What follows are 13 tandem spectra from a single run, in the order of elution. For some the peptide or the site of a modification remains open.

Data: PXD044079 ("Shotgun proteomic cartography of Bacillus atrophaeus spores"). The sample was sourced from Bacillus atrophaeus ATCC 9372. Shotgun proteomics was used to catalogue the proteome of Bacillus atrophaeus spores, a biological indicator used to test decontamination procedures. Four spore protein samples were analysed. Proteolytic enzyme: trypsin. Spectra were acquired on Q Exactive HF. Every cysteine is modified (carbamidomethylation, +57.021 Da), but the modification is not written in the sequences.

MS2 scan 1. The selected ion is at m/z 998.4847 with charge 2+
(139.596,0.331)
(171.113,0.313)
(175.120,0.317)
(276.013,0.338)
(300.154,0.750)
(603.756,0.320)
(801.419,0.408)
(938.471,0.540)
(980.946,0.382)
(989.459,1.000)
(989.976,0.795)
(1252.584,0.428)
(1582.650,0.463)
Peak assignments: 175.120 [y1 +R]; 801.419 [y7]; 938.471 [y8 +H]; 1252.584 [y11 +NAE]; 171.113 [b2 +AV]; 300.154 [b3 +E]; 989.459 [parent-NH3++]
Top candidate: AVELSNENAEHNGIENVR selected as M+1 (confidence 90%)
Elemental formula: C81H131N27O32 | Bond coverage: 6 of 17 | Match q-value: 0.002 | Species: Bacillus atrophaeus | Observed mass: 1994.955 Da (M+1 peak)

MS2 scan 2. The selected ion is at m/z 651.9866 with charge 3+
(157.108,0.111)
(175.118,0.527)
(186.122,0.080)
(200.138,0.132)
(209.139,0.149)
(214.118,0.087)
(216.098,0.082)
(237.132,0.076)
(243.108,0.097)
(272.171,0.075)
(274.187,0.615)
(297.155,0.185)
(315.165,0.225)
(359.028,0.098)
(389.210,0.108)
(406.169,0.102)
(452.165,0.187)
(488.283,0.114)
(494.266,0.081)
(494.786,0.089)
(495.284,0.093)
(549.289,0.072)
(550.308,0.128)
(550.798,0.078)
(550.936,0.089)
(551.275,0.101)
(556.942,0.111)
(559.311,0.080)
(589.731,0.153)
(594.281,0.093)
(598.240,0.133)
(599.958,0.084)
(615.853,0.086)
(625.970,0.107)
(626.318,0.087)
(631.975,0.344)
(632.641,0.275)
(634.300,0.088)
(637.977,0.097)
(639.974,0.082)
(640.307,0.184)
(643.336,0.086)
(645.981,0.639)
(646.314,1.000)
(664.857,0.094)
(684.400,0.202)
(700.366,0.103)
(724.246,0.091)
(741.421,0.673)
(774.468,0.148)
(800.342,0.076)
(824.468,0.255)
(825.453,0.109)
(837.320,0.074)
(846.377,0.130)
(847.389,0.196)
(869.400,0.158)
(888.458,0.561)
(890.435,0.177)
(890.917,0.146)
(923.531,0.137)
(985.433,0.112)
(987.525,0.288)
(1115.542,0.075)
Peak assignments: 175.118 [y1 +R]; 494.786 [y8++]; 559.311 [y9++ +E]; 615.853 [y10++ +L]; 724.246 [b7]; 837.320 [b8 +L]; 890.435 [b16++]; 157.108 [y1-H2O]; 550.308 [y9-H2O++]; 550.798 [y9-NH3++]; 664.857 [y11-NH3++]; 645.981 [parent-H2O+++]; 646.314 [parent-NH3+++]; 495.284 [y8++ isotope]
Top candidate: VADEGVDLEYGARPLRR plus a calcium ion in place of two protons (+37.947 Da), site not determined (confidence 40%); or anything else (confidence 60%)
Observed mass: 1952.938 Da

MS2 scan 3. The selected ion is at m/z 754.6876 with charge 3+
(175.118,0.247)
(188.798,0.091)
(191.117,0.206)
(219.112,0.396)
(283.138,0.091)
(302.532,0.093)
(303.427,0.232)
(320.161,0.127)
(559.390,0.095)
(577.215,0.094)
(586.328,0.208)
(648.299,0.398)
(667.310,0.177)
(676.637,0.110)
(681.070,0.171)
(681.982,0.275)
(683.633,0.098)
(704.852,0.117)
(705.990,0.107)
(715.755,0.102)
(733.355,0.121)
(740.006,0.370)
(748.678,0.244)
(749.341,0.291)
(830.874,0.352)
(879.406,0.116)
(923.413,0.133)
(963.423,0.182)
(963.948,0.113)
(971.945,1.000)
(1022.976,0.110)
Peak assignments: 175.118 [y1 +R]; 586.328 [y5]; 830.874 [y15++]; 923.413 [y17++ +AN]; 971.945 [y18++ +P]; 648.299 [y18+++]; 681.982 [y19+++ +T]; 219.112 [b2 +FA]; 320.161 [b3 +T]; 963.423 [y18-NH3++]; 191.117 [a2]; 748.678 [parent-H2O+++]; 283.138 [PAN internal]
Top candidate: FATPANPAPQLSEQGEPGKER + a calcium ion in place of two protons (+37.947 Da) (site open) (confidence 40%); or anything else (confidence 60%)
Observed mass: 2261.041 Da

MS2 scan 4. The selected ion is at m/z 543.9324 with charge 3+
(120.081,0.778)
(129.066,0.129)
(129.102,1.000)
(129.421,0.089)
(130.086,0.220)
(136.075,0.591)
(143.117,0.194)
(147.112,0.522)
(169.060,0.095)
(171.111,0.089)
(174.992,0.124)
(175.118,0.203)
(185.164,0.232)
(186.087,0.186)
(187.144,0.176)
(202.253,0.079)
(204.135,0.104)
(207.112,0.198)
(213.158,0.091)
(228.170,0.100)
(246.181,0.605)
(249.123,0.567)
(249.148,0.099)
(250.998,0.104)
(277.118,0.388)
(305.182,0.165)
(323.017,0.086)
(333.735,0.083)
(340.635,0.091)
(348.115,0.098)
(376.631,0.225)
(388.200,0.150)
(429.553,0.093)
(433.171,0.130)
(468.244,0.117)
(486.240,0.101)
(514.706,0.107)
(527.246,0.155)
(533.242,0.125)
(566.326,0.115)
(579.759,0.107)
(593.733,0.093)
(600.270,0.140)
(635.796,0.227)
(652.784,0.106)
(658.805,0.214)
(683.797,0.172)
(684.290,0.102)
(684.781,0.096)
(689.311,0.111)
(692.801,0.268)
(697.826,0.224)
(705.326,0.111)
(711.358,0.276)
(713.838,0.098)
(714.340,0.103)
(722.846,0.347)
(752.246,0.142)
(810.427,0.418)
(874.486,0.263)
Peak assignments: 147.112 [y1 +K]; 246.181 [y2 +V]; 722.846 [y13++]; 186.087 [b2 +GQ]; 752.246 [b8]; 692.801 [b13++]; 129.102 [y1-H2O]; 130.086 [y1-NH3]; 228.170 [y2-H2O]; 713.838 [y13-H2O++]; 714.340 [y13-NH3++]; 169.060 [b2-NH3]; 683.797 [b13-H2O++]; 684.290 [b13-NH3++]; 136.075 [Imm-Y]
Top candidate: GQGAGVEDLYIKDVK, carrying a calcium ion in place of two protons (+37.947 Da) at an undetermined site (confidence 40%); or anything else (confidence 60%)
Observed mass: 1628.775 Da

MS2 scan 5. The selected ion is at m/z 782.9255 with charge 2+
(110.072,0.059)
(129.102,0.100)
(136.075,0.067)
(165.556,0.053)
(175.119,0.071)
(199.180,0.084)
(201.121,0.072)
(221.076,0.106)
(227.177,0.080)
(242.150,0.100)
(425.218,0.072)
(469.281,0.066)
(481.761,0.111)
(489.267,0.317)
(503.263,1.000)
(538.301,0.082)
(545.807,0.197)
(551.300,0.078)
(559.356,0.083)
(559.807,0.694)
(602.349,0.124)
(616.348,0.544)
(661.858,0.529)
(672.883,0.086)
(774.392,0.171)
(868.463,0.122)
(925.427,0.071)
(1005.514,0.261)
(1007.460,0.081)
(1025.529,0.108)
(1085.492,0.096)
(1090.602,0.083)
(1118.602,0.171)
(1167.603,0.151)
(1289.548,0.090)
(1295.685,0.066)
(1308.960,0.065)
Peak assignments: 221.076 [y2 +SD]; 1025.529 [y9]; 1167.603 [y11 +AA]; 1295.685 [y12 +Q]; 469.281 [b5]; 868.463 [b9]; 1005.514 [b10 +H]; 503.263 [b10++]; 1118.602 [b11 +I]; 559.807 [b11++]; 616.348 [b12++ +I]; 672.883 [b13++ +I]; 551.300 [b11-NH3++]; 129.102 [a2]; 1090.602 [a11]; 199.180 [II-CO internal]; 201.121 [IS internal]; 227.177 [II internal]; 242.150 [IQ internal]; 110.072 [Imm-H]
Top candidate: GVIQAAGRDHIIISD (confidence 99%)
Elemental formula: C67H113N21O22 | Precursor mass error: -0.3 ppm | Bond coverage: 9 of 14 | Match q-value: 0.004 | Species: Bacillus atrophaeus | Observed mass: 1563.836 Da

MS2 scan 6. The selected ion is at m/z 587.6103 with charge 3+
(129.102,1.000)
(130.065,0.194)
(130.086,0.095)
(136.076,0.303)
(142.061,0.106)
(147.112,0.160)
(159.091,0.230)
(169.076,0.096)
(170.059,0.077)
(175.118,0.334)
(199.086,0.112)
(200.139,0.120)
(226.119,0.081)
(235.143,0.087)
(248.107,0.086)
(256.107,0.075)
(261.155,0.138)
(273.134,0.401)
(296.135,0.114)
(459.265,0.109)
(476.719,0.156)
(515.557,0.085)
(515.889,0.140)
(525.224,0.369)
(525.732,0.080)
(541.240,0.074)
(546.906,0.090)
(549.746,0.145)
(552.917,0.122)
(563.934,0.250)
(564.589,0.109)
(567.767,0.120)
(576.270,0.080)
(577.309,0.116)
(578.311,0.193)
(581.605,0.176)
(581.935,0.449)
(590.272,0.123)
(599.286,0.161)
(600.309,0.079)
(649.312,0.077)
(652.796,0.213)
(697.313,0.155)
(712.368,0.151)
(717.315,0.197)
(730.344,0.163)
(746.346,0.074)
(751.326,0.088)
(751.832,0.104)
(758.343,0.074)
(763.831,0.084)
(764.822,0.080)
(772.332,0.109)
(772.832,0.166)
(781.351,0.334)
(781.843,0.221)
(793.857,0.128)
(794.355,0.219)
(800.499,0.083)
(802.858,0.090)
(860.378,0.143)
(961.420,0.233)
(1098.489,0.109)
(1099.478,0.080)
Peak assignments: 147.112 [y1 +K]; 261.155 [y2 +N]; 697.313 [y6]; 860.378 [y7 +Y]; 961.420 [y8 +T]; 1098.489 [y9 +H]; 549.746 [y9++]; 599.286 [y10++ +V]; 730.344 [y12++ +YV]; 129.102 [y1-H2O]; 130.086 [y1-NH3]; 590.272 [y10-H2O++]; 273.134 [a2]; 581.605 [parent-NH3+++]; 136.076 [Imm-Y]; 159.091 [Imm-W]; 581.935 [parent-NH3+++ isotope]
Top candidate: NWYVVHTYSGYENK selected as M+1 (confidence 90%)
Elemental formula: C82H110N20O24 | Bond coverage: 8 of 13 | Observed mass: 1759.809 Da (M+1 peak)

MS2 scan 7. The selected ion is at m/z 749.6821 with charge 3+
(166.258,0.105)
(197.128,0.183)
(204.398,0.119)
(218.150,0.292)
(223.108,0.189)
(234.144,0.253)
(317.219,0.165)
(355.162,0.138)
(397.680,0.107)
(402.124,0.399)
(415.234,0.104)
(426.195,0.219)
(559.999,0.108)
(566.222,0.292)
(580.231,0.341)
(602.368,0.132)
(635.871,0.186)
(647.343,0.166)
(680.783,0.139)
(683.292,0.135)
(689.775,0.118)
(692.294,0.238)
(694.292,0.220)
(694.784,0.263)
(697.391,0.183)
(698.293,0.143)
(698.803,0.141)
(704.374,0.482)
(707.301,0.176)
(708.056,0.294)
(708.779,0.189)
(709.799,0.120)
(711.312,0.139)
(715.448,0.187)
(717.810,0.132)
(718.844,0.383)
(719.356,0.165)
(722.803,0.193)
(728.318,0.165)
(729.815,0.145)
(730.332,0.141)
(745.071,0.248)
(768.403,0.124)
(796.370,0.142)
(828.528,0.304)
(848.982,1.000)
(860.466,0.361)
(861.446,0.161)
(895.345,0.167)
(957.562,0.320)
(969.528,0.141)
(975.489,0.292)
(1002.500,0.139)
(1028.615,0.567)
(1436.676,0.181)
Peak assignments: 218.150 [y2 +AK]; 317.219 [y3 +V]; 647.343 [y6 +CGI]; 704.374 [y7 +G]; 860.466 [y9 +GV]; 975.489 [y10 +D]; 1436.676 [y14]; 718.844 [y14++]; 580.231 [b9++]; 694.292 [b11++ +LD]; 722.803 [b12++ +G]
Top candidate: M(ox)YHLYSHND(-h2o)LDGVGCGIVAK (confidence 35%); or anything else (confidence 65%)
Observed mass: 2246.024 Da

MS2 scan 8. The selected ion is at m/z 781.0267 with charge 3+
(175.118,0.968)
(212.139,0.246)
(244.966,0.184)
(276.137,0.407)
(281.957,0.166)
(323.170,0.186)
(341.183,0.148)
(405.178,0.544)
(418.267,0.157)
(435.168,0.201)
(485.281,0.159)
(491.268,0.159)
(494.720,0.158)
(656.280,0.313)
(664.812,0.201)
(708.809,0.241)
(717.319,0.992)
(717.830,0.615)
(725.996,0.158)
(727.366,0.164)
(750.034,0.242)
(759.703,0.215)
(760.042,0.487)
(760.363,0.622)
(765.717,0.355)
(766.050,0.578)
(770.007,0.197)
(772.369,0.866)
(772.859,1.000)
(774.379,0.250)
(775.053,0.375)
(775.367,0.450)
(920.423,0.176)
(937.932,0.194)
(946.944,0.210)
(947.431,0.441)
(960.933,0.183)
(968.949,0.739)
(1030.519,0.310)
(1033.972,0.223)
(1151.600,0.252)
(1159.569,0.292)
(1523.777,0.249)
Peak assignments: 175.118 [y1 +R]; 1030.519 [y9]; 1159.569 [y10 +E]; 920.423 [y16++]; 968.949 [y17++ +P]; 276.137 [b2 +M(ox)K]; 405.178 [b3 +E]; 435.168 [b7++]; 656.280 [b11++]; 212.139 [b2-CH4SO]; 341.183 [b3-CH4SO]
Top candidate: M(ox)KEPTLDEAIEGQQQVTVDR with a calcium ion in place of two protons (+37.947 Da); the site is not settled (confidence 40%); or anything else (confidence 60%)
Observed mass: 2340.058 Da

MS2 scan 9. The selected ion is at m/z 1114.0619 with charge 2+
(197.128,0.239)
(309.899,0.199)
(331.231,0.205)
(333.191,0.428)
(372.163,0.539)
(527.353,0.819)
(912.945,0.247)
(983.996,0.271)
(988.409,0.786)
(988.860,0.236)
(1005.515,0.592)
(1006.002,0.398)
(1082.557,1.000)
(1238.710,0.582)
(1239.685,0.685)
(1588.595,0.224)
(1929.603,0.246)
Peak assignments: 331.231 [y3 +LAK]; 527.353 [y5 +PV]; 372.163 [b3 +YAH]; 988.409 [b8]
Top candidate: YAHLEQMDPKEEDIPVLAK selected as M+1 (confidence 60%); or anything else (confidence 40%)
Observed mass: 2226.109 Da (M+1 peak)

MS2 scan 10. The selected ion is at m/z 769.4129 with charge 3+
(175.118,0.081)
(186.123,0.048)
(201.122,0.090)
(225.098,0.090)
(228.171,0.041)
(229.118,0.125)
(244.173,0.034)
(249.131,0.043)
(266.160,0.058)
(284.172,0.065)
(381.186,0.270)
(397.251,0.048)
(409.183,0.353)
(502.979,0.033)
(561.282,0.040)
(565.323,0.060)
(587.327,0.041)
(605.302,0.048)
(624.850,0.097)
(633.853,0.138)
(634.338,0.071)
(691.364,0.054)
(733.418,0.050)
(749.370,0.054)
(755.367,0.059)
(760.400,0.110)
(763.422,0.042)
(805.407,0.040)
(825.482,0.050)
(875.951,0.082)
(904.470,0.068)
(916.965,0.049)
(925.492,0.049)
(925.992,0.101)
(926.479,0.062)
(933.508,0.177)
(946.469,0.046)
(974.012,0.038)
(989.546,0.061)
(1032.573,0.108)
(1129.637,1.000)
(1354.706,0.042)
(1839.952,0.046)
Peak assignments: 284.172 [y2 +HK]; 397.251 [y3 +I]; 825.482 [y7]; 587.327 [y10++ +YGK]; 875.951 [y15++]; 925.492 [y16++ +V]; 989.546 [y17++ +K]; 229.118 [b2 +EV]; 904.470 [b16++]; 266.160 [y2-H2O]; 916.965 [y16-NH3++]; 201.122 [a2]; 763.422 [parent-NH3+++]; 925.992 [y16++ isotope]
Top candidate: EVVKVDYGLEYGKDVLTIHK selected as M+1 (confidence 90%)
Elemental formula: C106H169N25O32 | Bond coverage: 9 of 19 | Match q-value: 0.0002 | Species: Bacillus atrophaeus | Observed mass: 2305.217 Da (M+1 peak)

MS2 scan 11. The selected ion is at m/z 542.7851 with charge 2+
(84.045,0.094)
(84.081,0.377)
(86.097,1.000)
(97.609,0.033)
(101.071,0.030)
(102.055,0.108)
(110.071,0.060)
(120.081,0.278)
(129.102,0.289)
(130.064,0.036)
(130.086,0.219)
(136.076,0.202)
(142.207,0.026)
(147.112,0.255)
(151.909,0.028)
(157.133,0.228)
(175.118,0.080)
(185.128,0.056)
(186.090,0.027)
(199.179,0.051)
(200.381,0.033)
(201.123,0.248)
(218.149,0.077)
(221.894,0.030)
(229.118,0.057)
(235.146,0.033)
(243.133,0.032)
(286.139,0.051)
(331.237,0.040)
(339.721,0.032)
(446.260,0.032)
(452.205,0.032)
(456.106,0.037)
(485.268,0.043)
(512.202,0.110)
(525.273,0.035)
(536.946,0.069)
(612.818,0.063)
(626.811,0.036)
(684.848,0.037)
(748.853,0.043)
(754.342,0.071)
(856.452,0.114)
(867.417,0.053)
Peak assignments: 147.112 [y1 +K]; 218.149 [y2 +A]; 331.237 [y3 +L]; 856.452 [y8]; 485.268 [y9++ +L]; 229.118 [b2 +DL]; 286.139 [b3 +G]; 754.342 [b7]; 867.417 [b8 +L]; 129.102 [y1-H2O]; 130.086 [y1-NH3]; 201.123 [a2]; 157.133 [AL-CO internal]; 185.128 [AL internal]; 84.081 [Imm-K-NH3]; 86.097 [Imm-L/I]; 120.081 [Imm-F]
Top candidate: DLGFALDLAK and a sodium ion in place of a proton (+21.982 Da), position not fixed by the fragments (confidence 90%)
Species: Bacillus atrophaeus | Observed mass: 1083.556 Da

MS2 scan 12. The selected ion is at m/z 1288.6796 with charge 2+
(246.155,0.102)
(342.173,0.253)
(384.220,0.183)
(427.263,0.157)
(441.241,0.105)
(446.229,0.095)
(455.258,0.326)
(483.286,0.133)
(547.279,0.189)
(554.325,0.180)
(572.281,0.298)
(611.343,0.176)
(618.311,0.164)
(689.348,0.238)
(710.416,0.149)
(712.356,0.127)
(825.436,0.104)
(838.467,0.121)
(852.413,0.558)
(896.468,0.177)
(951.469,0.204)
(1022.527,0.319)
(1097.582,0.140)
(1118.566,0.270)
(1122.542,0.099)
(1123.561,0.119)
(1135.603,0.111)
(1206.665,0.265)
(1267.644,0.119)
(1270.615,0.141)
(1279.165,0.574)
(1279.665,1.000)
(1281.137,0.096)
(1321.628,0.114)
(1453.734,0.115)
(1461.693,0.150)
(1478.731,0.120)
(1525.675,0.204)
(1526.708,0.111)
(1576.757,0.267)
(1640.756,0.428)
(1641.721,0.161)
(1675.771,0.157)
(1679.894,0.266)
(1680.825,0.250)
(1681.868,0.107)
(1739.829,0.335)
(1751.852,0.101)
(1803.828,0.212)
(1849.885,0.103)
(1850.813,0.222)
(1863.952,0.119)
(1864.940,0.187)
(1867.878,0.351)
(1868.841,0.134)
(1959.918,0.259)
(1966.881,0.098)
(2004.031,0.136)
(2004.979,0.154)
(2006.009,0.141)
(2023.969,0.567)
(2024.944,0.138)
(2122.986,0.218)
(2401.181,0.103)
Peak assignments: 572.281 [y4]; 1097.582 [y9]; 1453.734 [y12 +INE]; 1863.952 [y16]; 1118.566 [y19++ +RSE]; 712.356 [b6]; 825.436 [b7 +L]; 896.468 [b8 +A]; 1122.542 [b10 +PE]; 1478.731 [b13 +INE]; 2004.031 [b18]; 2401.181 [b21 +FYS]; 1461.693 [b13-NH3]; 1279.165 [parent-H2O++]; 1279.665 [parent-NH3++]; 1864.940 [y16 isotope]
Top candidate: LPERSELAPEINEALIVEFYSR selected as M+1 (confidence 90%)
Elemental formula: C116H183N29O37 | Bond coverage: 8 of 21 | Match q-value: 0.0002 | Species: Bacillus atrophaeus | Observed mass: 2575.345 Da (M+1 peak)

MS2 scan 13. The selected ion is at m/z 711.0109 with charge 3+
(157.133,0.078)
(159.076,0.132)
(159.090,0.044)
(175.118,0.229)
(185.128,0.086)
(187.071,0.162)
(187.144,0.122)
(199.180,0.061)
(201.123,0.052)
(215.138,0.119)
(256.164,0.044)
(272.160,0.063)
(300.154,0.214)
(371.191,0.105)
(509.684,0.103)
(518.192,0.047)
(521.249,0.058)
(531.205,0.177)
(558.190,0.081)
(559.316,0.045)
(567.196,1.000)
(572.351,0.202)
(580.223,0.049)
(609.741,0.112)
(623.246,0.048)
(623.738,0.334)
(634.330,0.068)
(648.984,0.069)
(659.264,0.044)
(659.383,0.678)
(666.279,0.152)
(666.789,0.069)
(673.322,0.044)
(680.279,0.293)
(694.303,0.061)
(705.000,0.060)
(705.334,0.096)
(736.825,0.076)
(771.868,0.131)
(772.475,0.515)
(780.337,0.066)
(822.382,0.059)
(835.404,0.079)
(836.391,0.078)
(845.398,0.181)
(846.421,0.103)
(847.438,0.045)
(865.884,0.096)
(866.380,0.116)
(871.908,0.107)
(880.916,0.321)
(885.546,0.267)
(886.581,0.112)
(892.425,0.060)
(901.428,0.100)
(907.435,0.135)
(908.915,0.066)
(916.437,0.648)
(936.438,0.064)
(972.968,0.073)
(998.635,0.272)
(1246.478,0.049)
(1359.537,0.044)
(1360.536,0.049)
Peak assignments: 175.118 [y1 +R]; 572.351 [y5]; 659.383 [y6 +S]; 772.475 [y7 +I]; 885.546 [y8 +L]; 998.635 [y9 +L]; 771.868 [y14++]; 845.398 [y15++ +F]; 880.916 [y16++ +A]; 916.437 [y17++ +A]; 972.968 [y18++ +I]; 648.984 [y18+++]; 187.071 [b2 +DA]; 300.154 [b3 +I]; 371.191 [b4 +A]; 1246.478 [b12]; 1359.537 [b13 +L]; 836.391 [y15-H2O++]; 871.908 [y16-H2O++]; 907.435 [y17-H2O++]; 159.076 [a2]; 272.160 [a3]; 705.000 [parent-H2O+++]; 705.334 [parent-NH3+++]; 157.133 [AI-CO internal]; 185.128 [AI internal]; 201.123 [IS internal]; 256.164 [AIA internal]; 1360.536 [b13 isotope]
Top candidate: DAIAAFGSCSDLLISGNLIR, carrying a calcium ion in place of two protons (+37.947 Da) at an undetermined site (confidence 90%)
Species: Bacillus atrophaeus | Observed mass: 2130.011 Da